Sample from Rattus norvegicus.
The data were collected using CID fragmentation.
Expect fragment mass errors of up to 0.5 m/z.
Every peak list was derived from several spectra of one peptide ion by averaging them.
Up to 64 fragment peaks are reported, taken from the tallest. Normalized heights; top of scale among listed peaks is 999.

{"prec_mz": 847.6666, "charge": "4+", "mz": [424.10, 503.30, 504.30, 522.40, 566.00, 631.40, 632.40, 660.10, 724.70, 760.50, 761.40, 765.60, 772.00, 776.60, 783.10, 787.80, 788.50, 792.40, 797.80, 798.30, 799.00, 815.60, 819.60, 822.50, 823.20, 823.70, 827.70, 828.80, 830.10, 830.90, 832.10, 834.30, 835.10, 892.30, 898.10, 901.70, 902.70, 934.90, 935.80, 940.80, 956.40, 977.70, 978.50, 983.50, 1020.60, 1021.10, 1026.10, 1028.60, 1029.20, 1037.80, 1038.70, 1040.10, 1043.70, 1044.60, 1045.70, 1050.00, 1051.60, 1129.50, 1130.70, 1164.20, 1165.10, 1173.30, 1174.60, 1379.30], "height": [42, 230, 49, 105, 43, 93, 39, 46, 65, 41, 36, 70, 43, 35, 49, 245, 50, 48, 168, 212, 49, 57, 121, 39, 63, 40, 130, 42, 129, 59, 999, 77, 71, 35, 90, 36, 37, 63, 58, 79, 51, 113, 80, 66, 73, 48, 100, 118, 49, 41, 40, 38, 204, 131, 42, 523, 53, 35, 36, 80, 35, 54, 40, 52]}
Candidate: IQAQQQATKPSKEM[Oxidation]SGPNETSSPVSEKPSGSR (prob. 0.99)
Calculated monoisotopic mass: 3386.6372 Da
Matched intensity: 36%
Residues the ladder does not order: I1-Q2, A7-K9, P10-K12, E13-G16, P17-S21, P23-S25, P28-R32
Labelled peaks: 503.30 -> y5, 504.30 -> y5 13C, 522.40 -> y10(2+), 631.40 -> y6, 632.40 -> y6 13C, 760.50 -> y7, 797.80 -> y23(3+), 830.10 -> y16(2+), 898.10 -> y26(3+), 1026.10 -> y29(3+), 1040.10 -> y20(2+), 1043.70 -> y10, 1044.60 -> y10 13C, 1050.00 -> y30(3+), 1130.70 -> y11, 1164.20 -> b22-H2O(2+), 1173.30 -> b22(2+), 1379.30 -> b26(2+)